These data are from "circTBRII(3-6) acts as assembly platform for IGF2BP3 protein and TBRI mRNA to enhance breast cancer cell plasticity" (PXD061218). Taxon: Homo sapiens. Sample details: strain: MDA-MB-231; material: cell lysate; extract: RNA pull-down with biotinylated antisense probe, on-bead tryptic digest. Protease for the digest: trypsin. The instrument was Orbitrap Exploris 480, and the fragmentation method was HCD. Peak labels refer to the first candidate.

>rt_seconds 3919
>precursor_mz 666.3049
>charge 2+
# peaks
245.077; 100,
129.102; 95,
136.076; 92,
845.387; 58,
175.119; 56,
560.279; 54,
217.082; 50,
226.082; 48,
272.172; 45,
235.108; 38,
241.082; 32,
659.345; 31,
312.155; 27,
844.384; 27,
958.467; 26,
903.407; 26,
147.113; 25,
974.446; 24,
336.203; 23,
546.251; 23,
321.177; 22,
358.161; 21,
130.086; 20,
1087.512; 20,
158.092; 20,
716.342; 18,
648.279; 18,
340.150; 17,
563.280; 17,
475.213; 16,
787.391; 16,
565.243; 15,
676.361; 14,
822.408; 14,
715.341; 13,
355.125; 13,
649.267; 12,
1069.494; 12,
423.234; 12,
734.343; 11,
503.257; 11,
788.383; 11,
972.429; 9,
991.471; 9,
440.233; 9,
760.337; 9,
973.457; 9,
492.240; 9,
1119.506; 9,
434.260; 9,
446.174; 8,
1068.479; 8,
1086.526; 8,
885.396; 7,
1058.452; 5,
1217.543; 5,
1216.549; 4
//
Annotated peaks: no ion series assigned
What it could be: unknown